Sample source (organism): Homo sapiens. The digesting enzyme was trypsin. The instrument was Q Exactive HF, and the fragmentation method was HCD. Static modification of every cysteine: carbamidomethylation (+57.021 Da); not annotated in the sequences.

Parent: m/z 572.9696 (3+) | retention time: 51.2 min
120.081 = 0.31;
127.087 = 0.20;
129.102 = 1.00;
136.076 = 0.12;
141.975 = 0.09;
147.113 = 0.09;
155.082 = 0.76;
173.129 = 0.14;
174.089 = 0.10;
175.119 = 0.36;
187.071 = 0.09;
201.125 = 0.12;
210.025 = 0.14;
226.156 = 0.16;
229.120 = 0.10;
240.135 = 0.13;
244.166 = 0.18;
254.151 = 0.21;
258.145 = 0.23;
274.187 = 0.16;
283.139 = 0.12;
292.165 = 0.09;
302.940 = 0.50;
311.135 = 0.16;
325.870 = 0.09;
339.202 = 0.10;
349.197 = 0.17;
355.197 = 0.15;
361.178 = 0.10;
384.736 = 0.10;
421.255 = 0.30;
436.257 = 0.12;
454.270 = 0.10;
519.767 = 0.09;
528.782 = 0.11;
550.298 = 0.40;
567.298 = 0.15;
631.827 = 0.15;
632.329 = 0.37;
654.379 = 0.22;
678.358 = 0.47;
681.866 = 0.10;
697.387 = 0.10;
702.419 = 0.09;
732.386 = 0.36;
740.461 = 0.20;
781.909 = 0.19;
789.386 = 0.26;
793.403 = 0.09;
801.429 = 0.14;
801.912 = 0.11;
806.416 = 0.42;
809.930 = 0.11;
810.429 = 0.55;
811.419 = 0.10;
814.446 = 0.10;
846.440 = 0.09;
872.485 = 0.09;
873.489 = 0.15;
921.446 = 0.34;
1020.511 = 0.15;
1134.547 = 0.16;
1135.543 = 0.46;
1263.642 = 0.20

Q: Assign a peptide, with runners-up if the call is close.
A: PGVTVKDVN[+0.9840]QQEFVR
Confidence: confident
Not ruled out: none found

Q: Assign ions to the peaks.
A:
immonium F	120.081
a2	127.087
b2	155.082
internal VT-CO	173.129
y1	175.119
internal VT	201.125
a3	226.156
internal GVT-H2O	240.135
b3	254.151
internal GVT	258.145
y2	274.187
b7(2+)	349.197
b4	355.197
y3	421.255
b5-H2O	436.257
b5	454.270
y4	550.298
parent-NH3(3+)	567.298
y10(2+)	632.329
y5	678.358
y11(2+)	681.866
b7	697.387
y12(2+)	732.386
y13(2+)	781.909
y6-NH3	789.386
y14-H2O(2+)	801.429
y14-NH3(2+)	801.912
y6	806.416
y14(2+)	810.429
y7	921.446
y8	1020.511
y9	1135.543
y10	1263.642

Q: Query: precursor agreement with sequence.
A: Theoretical m/z 572.9687; mass error +1.6 ppm.